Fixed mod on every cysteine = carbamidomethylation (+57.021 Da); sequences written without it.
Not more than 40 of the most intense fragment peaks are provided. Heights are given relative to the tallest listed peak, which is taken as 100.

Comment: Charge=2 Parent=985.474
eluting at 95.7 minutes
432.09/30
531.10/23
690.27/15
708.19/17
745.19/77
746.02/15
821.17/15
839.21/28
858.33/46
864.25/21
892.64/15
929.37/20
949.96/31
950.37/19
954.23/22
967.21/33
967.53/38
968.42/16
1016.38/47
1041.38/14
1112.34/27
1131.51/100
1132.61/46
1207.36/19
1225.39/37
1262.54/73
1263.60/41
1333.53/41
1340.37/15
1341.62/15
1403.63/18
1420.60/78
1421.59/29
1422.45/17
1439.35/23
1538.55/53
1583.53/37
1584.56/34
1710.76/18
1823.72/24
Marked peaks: 432.09 [y4], 531.10 [y5], 745.19 [y7], 858.33 [y8], 929.37 [y9], 1016.38 [y10], 1131.51 [y11], 1262.54 [y12], 1333.53 [y13], 1420.60 [y14], 1583.53 [y15], 708.19 [b7], 839.21 [b8], 954.23 [b9], 1041.38 [b10], 1112.34 [b11], 1225.39 [b12], 1340.37 [b13], 1439.35 [b14], 1538.55 [b15], 1710.76 [b17], 1823.72 [b18], 690.27 [b7-H2O], 821.17 [b8-H2O], 1207.36 [b12-H2O], 746.02 [y7 iso1], 1132.61 [y11 iso1], 1263.60 [y12 iso1], 1421.59 [y14 iso1], 1584.56 [y15 iso1]
Leading candidate: VDTAYSAMDSAIDVVGDIK
Reliability: 99%
Formula: C84H136N20O32S
Calculated monoisotopic mass: 1968.9350 Da
Matched intensity: 83%
Cleavages seen: 14 of 18
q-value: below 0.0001
Neutral mass: 1968.933 Da

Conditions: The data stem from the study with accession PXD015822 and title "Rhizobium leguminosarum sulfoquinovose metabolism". Species sampled: Rhizobium cf. leguminosarum. Conditions of this sample: material: whole cell lysate; treatment: sulfoquinovose. Proteolysis: trypsin. The spectra come from LTQ Orbitrap Elite, and fragmentation was by CID. Fragment tolerance: 0.5 m/z.